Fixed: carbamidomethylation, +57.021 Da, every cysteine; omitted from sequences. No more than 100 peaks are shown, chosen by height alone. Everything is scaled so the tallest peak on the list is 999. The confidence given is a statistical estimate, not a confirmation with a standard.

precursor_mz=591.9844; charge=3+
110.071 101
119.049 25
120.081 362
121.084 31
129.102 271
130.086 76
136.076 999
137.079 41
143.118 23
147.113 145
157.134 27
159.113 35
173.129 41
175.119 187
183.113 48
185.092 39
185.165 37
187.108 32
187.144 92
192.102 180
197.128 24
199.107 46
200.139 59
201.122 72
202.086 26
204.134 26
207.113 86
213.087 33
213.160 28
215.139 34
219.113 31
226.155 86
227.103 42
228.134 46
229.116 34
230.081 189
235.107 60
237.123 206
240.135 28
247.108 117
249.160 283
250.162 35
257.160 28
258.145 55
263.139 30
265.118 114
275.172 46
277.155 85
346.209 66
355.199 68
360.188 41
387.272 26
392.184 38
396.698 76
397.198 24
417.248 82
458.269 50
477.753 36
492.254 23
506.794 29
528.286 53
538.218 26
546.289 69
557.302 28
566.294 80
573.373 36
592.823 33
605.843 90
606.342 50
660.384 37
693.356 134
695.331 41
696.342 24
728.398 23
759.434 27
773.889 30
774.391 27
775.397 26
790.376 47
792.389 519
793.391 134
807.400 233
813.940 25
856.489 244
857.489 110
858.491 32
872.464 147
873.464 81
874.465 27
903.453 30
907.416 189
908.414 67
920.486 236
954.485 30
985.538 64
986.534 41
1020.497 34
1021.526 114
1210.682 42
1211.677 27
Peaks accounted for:
175.119	y1 +R
387.272	y3 +VI
573.373	y5 +SV
759.434	y7 +GE
856.489	y8 +P
985.538	y9 +E
1210.682	y11 +PK
605.843	y11^2
813.940	y15^2
235.107	b2 +FS
207.113	a2
120.081	imm(F)
121.084	imm(F)+i
606.342	y11^2+i
857.489	y8+i
858.491	y8+2i
986.534	y9+i
1211.677	y11+i
Top hit: FSVTEPKEPGESVVIR
P(correct): 0.99
Chemical formula: C79H128N20O26
Calculated monoisotopic mass: 1772.9309 Da
Mass error: +0.3 ppm
Backbone bonds with an ion: 9 of 15
Protein match: FRAS1-related extracellular matrix protein 2 (FREM2, Q5SZK8)

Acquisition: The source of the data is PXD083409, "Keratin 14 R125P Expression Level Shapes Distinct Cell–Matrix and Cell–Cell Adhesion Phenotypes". Organism of origin: Homo sapiens. Experimental condition: material: integrin adhesion complexes from keratinocytes; time: 72 h culture; extract: DTBP-crosslinked integrin adhesion complex isolation, in-gel trypsin digestion. Proteolytic enzyme: trypsin. Run on Q Exactive HF.